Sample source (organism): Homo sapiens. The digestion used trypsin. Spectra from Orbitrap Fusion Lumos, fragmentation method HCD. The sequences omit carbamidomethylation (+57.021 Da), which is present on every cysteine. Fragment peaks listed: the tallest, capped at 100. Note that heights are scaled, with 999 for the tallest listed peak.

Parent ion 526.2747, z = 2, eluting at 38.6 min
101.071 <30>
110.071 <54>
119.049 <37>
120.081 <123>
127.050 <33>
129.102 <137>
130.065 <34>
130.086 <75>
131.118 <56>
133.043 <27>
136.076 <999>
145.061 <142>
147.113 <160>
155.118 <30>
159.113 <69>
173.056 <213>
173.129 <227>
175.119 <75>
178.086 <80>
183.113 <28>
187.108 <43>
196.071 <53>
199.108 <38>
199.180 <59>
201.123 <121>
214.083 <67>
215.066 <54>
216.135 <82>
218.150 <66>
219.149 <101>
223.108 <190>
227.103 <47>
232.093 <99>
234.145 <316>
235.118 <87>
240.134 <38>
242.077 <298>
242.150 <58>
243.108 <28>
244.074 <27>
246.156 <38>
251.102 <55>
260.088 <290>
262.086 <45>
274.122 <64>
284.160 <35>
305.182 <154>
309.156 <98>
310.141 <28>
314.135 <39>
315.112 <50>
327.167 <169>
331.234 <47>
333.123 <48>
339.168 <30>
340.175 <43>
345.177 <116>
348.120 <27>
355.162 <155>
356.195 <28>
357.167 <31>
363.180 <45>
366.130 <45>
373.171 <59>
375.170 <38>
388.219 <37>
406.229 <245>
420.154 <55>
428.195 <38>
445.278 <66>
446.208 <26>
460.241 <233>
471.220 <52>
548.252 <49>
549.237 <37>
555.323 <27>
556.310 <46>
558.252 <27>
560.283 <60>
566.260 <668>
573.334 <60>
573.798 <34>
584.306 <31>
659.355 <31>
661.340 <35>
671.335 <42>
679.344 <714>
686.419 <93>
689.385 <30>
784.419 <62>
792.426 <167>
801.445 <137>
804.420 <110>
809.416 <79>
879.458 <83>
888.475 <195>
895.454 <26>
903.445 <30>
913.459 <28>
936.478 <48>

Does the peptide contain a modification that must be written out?
Modifications to report: none.

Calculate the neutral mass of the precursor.
Neutral mass: 1050.535 Da; formula: (m/z − 1.00728) × 2.

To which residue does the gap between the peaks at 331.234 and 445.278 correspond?
A difference of 114.044 is observed; it matches asparagine (N), residue mass 114.043.

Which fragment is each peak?
136.076 is immonium Y, 888.475 is y8, 223.108 is a2, 147.113 is y1, 129.102 is y1-H2O, 801.445 is y7, 201.123 is y2-NH3, 686.419 is y6, 130.086 is y1-NH3, 218.150 is y2, 445.278 is y4, 784.419 is y7-NH3, 573.334 is y5, 251.102 is b2, 471.220 is int(DLQN), 331.234 is y3, 556.310 is y5-NH3, 366.130 is b3, 101.071 is immonium Q, 356.195 is int(LQN), 348.120 is b3-H2O

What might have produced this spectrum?
YSDLQNLAK (99%)

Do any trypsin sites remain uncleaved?
No, none.

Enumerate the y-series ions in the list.
y1, y2, y3, y4, y5, y6, y7 and y8.

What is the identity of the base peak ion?
The peak at m/z 136.076 is the ion immonium Y, which here means the immonium ion of tyrosine.

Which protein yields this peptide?
Nucleolar and spindle-associated protein 1 (NUSAP1, Q9BXS6), residues 14 to 22.